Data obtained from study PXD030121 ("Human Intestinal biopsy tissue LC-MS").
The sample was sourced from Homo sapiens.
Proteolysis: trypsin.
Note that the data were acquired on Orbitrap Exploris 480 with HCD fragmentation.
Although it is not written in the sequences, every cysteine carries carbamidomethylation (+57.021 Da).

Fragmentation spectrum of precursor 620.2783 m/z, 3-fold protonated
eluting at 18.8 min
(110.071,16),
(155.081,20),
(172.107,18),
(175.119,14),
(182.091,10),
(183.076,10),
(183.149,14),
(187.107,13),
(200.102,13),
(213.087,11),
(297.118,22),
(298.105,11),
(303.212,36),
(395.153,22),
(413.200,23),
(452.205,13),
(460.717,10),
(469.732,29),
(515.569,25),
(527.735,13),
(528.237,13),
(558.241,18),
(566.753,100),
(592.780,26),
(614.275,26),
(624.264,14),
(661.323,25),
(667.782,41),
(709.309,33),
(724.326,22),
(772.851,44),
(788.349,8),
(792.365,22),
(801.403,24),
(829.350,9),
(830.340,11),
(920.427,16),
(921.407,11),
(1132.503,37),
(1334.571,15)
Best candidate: QADPLSDPDQMNEDKR
Reliability: 0.99
Lower-ranked matches: nothing close
Modified residues: none; Elemental formula: C74H119N23O31S; Calculated monoisotopic mass: 1857.8163 Da; Mass error: -1.7 ppm; Matched intensity: 76%; Source protein: Pro-glucagon (GCG, P01275); Protein's organism: Homo sapiens; Observed mass: 1857.813 Da; Peptide ends: one end was not made by the enzyme; Stretches of unproven order: Q1-A2, P8-D9, N12-D14
Annotated peaks: 172.107 (a2) | 175.119 (y1) | 182.091 (b2-H2O) | 183.076 (b2-NH3) | 200.102 (b2) | 213.087 (internal DP) | 297.118 (b3-H2O) | 298.105 (b3-NH3) | 303.212 (y2) | 395.153 (b4-NH3) | 413.200 (internal DPLS) | 452.205 (y7-NH3(2+)) | 460.717 (y7(2+)) | 515.569 (y13(3+)) | 558.241 (y9-NH3(2+)) | 566.753 (y9(2+)) | 614.275 (parent-H2O(3+)) | 624.264 (y10(2+)) | 661.323 (y5) | 667.782 (y11(2+)) | 709.309 (b7-H2O) | 724.326 (y12(2+)) | 772.851 (y13(2+)) | 792.365 (y6) | 920.427 (y7) | 1132.503 (y9) | 1334.571 (y11)